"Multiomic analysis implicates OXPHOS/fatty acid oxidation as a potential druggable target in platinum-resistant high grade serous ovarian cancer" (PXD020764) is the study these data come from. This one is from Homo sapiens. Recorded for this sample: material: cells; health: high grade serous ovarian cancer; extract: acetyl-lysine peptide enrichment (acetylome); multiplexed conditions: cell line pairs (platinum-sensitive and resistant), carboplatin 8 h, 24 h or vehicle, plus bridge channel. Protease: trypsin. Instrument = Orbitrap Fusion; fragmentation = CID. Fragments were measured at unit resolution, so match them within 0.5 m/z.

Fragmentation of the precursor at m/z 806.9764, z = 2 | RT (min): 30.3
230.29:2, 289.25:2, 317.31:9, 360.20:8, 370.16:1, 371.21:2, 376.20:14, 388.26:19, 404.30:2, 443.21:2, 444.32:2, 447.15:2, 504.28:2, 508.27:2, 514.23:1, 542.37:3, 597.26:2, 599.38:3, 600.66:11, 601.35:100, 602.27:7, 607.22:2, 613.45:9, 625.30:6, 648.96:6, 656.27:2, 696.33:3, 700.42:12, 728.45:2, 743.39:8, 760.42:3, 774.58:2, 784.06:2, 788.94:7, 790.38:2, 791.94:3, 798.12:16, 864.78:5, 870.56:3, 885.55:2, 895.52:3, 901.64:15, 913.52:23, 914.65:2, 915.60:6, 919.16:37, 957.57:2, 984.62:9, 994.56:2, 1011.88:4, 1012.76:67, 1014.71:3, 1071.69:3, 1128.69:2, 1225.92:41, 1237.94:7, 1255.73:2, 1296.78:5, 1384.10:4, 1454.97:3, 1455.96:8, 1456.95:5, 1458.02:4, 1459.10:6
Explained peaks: 376.20: y1 +K[TMT6plex]; 504.28: y2 +Q; 601.35: y3 +P; 700.42: y4 +V; 870.56: y5 +K[Acetyl]; 957.57: y6 +S; 1014.71: y7 +G; 1071.69: y8 +G; 1128.69: y9 +G; 1225.92: y10 +P; 613.45: y10 2+; 1296.78: y11 +A; 648.96: y11 2+; 317.31: b1 +[TMT6plex]-S; 388.26: b2 +A; 542.37: b4 +PG; 599.38: b5 +G; 656.27: b6 +G; 743.39: b7 +S; 913.52: b8 +K[Acetyl]; 1012.76: b9 +V; 1237.94: b11 +PQ; 895.52: b8-H2O; 994.56: b9-H2O; 289.25: a1; 360.20: a2; 885.55: a8; 984.62: a9; 798.12: precursor-H2O 2+; 602.27: y3 M+1; 914.65: b8 M+1
Top candidate: [TMT6plex]-SAPGGGSK[Acetyl]VPQK[TMT6plex]
Certainty: near certain, 99%
Precursor mass error: +2.0 ppm
Bond coverage: 11 of 11
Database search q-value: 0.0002
Protein match: Nucleophosmin (NPM1, P06748)
Location: 143-154
Neutral mass: 1611.938 Da
Order not fixed by the main ion series: none